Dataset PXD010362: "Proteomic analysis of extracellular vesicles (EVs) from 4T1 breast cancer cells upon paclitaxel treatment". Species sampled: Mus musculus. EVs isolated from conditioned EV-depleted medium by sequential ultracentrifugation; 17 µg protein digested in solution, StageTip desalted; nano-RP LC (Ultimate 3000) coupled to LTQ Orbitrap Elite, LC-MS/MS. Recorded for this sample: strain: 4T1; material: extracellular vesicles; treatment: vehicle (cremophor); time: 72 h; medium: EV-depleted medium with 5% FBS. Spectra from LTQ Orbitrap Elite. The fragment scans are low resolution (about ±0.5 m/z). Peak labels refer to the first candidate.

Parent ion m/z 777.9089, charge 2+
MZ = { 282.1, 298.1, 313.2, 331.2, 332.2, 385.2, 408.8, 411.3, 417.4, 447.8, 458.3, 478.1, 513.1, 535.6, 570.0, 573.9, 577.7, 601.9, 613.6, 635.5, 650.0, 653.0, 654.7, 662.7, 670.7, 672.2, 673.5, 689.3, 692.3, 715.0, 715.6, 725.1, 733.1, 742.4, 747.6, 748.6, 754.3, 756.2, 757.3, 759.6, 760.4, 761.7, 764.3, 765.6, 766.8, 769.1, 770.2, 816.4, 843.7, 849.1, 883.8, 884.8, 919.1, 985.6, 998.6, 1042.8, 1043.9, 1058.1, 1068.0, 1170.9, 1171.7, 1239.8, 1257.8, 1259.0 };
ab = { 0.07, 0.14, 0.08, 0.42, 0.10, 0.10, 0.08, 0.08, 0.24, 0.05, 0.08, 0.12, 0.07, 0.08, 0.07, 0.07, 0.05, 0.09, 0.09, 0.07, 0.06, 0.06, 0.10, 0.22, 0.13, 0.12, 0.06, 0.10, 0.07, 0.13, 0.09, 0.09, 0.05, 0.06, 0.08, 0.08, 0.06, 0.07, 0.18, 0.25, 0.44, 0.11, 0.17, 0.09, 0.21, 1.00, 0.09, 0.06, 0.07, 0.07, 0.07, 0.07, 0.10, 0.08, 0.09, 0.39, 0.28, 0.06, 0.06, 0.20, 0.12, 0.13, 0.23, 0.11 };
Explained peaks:
b2: 298.1
b3: 385.2
y4: 458.3
y6: 672.2
precursor-H2O 2+: 769.1
b8: 883.8
y9: 985.6
y10: 1042.8
y10 M+1: 1043.9
y11: 1170.9
y11 M+1: 1171.7
y12-H2O: 1239.8
y12: 1257.8
y12 M+1: 1259.0
Proposed peptide: C(cam)HSKGTIVTIEGPR (99%)
Modifications: carbamidomethylation on C1; Share of listed intensity explained: 36%; Protein: S-methyl-5'-thioadenosine phosphorylase (Mtap, Q9CQ65); Position in protein: 163-176; Organism: Mus musculus; Precursor neutral mass: 1553.803 Da; Order taken from the database: C1-H2, T6-V8, T9-I10, E11-R14